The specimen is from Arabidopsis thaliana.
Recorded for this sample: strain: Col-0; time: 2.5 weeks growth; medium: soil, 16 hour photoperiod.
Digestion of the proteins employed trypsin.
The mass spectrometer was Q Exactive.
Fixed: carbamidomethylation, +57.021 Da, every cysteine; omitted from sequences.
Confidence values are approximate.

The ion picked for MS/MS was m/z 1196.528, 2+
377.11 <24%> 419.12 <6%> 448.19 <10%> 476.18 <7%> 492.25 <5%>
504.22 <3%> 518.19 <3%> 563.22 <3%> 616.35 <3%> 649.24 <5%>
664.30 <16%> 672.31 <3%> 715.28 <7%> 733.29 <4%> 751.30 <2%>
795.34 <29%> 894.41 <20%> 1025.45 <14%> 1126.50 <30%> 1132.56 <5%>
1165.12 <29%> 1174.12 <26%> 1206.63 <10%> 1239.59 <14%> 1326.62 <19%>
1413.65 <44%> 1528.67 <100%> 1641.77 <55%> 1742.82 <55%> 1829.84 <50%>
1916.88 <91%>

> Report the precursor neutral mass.
(m/z − 1.00728) × 2 = 2391.041 Da.

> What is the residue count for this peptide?
It contains 22 residues.

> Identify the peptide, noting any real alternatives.
CSDVSTTIDSSLTMVMGDDMVK
Conf.: confident
Other candidates: n/a

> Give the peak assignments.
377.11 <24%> [unassigned] 419.12 <6%> [unassigned] 448.19 <10%> [unassigned] 476.18 <7%> [unassigned] 492.25 <5%> [y4]
504.22 <3%> [unassigned] 518.19 <3%> [unassigned] 563.22 <3%> [unassigned] 616.35 <3%> [unassigned] 649.24 <5%> [unassigned]
664.30 <16%> [y6] 672.31 <3%> [unassigned] 715.28 <7%> [unassigned] 733.29 <4%> [b7-H2O] 751.30 <2%> [b7]
795.34 <29%> [y7] 894.41 <20%> [y8] 1025.45 <14%> [y9] 1126.50 <30%> [y10] 1132.56 <5%> [unassigned]
1165.12 <29%> [unassigned] 1174.12 <26%> [unassigned] 1206.63 <10%> [unassigned] 1239.59 <14%> [y11] 1326.62 <19%> [y12]
1413.65 <44%> [y13] 1528.67 <100%> [y14] 1641.77 <55%> [y15] 1742.82 <55%> [y16] 1829.84 <50%> [unassigned]
1916.88 <91%> [unassigned]

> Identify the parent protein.
Glyceraldehyde-3-phosphate dehydrogenase GAPB, chloroplastic (GAPB, P25857), residues 371 to 392; the same sequence is also encoded elsewhere (other genes: 2).

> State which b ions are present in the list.
b7.